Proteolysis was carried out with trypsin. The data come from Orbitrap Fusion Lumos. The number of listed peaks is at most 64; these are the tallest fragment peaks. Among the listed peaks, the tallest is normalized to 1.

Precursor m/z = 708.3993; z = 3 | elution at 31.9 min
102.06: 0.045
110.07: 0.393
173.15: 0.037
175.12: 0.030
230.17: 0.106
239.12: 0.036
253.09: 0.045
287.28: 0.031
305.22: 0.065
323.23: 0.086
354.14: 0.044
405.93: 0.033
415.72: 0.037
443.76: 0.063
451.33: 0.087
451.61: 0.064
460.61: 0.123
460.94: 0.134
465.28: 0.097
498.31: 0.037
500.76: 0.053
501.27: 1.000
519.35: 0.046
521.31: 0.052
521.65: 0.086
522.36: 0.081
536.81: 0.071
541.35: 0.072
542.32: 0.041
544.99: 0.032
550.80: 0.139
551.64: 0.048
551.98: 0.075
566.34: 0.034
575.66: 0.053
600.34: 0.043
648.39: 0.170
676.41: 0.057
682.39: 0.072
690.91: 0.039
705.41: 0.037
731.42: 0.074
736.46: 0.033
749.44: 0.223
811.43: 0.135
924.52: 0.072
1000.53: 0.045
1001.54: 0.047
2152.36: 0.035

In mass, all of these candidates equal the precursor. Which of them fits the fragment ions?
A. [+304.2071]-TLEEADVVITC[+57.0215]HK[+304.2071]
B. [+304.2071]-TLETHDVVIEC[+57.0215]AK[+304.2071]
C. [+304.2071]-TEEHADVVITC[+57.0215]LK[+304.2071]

Candidate B: [+304.2071]-TLETHDVVIEC[+57.0215]AK[+304.2071]. Series b and y, matched ions: 3 for A, 13 for B and 1 for C.

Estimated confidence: very strong
Ion assignments:
| m/z | ion |
|---|---|
| 102.06 | immonium E |
| 110.07 | immonium H |
| 239.12 | internal TH |
| 253.09 | internal HD |
| 305.22 | tag ion |
| 354.14 | internal THD |
| 443.76 | b5^2 |
| 451.33 | y1 |
| 501.27 | b6^2 |
| 519.35 | b2 |
| 522.36 | y2 |
| 550.80 | b7^2 |
| 600.34 | b8^2 |
| 648.39 | b3 |
| 682.39 | y3 |
| 731.42 | b4-18 |
| 749.44 | b4 |
| 811.43 | y4 |
| 924.52 | y5 |
| 1001.54 | b6 |